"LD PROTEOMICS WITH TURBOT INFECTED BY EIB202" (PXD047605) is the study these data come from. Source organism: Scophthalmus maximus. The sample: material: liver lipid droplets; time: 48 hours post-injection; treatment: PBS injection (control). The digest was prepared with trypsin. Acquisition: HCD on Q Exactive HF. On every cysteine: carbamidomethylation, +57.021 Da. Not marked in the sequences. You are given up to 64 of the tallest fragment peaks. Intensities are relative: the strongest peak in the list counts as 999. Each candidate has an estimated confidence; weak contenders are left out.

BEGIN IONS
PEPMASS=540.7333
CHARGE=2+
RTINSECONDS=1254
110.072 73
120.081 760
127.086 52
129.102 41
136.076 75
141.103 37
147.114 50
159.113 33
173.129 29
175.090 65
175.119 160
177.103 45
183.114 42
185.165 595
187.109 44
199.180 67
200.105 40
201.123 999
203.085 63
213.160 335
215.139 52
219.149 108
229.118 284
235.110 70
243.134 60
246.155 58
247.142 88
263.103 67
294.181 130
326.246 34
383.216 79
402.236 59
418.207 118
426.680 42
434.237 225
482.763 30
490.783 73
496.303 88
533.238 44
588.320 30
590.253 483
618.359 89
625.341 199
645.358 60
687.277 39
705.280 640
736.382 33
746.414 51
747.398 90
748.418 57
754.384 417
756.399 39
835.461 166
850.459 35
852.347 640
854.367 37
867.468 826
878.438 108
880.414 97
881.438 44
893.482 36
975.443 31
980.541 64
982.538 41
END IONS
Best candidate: DLFDGDQDR (firm, 99%)
Calculated mass: 1079.4520 Da
Mass error: +0.1 ppm
Explained intensity: 44%
Cleavages seen: 5 of 8
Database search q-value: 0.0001
Order taken from the database: D1-L2, G5-D6, Q7-D8
Identified fragments:
ion	m/z
immonium F	120.081
y1	175.119
a2	201.123
b2	229.118
internal-FD-28	235.110
internal-FD	263.103
y3	418.207
y7^2+	426.680
y5	590.253
y6	705.280
y7	852.347
Probably mixed in: VIIEELHAR (2+, m/z 540.31): b2 213.160, y2 246.155, b3 326.246, y3 383.216, y4 496.303, y5 625.341, y6 754.384, y7 867.468